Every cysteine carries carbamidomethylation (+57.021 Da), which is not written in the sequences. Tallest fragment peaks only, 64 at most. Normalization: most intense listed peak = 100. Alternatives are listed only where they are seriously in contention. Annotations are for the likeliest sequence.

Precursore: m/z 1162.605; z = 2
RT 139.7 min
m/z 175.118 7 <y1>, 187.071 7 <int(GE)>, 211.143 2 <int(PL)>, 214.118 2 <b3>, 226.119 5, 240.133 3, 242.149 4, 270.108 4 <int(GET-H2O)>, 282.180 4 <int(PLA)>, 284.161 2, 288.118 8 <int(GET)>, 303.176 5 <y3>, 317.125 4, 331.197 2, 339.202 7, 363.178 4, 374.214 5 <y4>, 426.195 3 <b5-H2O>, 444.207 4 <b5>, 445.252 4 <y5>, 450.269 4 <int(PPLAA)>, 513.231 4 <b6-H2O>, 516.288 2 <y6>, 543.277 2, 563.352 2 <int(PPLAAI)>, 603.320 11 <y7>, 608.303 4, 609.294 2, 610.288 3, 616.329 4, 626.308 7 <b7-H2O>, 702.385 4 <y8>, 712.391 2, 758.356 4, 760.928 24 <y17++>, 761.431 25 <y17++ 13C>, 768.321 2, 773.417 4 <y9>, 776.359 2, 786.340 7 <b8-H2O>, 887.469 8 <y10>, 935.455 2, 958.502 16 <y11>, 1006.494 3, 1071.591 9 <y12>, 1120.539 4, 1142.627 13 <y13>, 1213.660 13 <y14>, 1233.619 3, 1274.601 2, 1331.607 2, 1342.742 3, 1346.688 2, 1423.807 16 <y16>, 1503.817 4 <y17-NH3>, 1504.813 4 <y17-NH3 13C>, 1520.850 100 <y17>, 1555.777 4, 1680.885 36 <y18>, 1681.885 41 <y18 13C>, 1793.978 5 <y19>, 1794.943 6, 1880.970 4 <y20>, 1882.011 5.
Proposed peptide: GVGETSICPPLAAIANAVSAAAGAR [99%]
Mods: only the fixed ones | Molecular formula: C98H166N30O33S | Monoisotopic mass: 2323.1954 Da | Explained intensity: 82% | Bond coverage: 19 of 24 | Protein match: Xanthine dehydrogenase family protein, large subunit (SPOA0414, Q5LKG7) | Location: 710-734 | Species: Ruegeria pomeroyi | Precursor neutral mass: 2323.195 Da | Residues whose order the peaks leave open: G1-G3, E4-T5, P10-L11, G23-A24

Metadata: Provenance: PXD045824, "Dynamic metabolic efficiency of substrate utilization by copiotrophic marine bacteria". The study covers Alteromonas macleodii and Ruegeria pomeroyi DSS-3. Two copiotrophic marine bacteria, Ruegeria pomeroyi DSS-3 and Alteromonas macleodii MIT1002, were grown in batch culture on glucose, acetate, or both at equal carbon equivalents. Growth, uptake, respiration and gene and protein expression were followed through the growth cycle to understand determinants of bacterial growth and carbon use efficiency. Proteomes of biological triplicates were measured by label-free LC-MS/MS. The sample: strain: DSS-3; material: cells; medium: glucose + acetate. The digest was prepared with trypsin. MS instrument: Orbitrap Fusion.